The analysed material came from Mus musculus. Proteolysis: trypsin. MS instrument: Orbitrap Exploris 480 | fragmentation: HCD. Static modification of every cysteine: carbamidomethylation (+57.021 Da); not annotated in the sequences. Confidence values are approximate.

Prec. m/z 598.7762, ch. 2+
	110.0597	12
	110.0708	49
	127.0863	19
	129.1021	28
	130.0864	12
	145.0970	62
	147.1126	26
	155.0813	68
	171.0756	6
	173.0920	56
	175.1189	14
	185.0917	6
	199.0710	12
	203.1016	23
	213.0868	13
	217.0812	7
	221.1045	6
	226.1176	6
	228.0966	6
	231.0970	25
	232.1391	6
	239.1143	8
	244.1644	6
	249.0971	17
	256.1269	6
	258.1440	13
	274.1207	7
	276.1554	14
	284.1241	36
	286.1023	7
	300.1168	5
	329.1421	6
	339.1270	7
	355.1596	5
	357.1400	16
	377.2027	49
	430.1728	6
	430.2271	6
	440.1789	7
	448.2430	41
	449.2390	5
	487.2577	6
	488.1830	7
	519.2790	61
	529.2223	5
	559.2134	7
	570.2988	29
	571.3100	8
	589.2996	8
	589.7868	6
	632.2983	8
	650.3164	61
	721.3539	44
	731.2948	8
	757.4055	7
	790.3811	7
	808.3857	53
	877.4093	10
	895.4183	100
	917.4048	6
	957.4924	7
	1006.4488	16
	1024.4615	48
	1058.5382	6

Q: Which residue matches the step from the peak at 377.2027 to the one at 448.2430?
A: Here the gap is 71.0403, a match for alanine (A) with its residue mass of 71.0371.

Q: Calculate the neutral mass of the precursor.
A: 1195.538 Da, calculated as (m/z − 1.00728) × 2.

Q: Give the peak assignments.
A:
129.1021: y1-H2O
130.0864: y1-NH3
145.0970: a2
147.1126: y1
155.0813: b2-H2O
173.0920: b2
199.0710: int. ES-H2O
203.1016: int. TE-CO
213.0868: int. TE-H2O
217.0812: int. ES
231.0970: int. TE
258.1440: y2-H2O
274.1207: int. AMA
276.1554: y2
284.1241: b3-H2O
377.2027: y3
430.2271: y4-H2O
448.2430: y4
519.2790: y5
529.2223: b6-H2O
650.3164: y6
721.3539: y7
790.3811: y8-H2O
808.3857: y8
877.4093: y9-H2O
895.4183: y9
1006.4488: y10-H2O
1024.4615: y10

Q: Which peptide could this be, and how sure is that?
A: ATESSAMAATEK
Certainty: very strong, 99%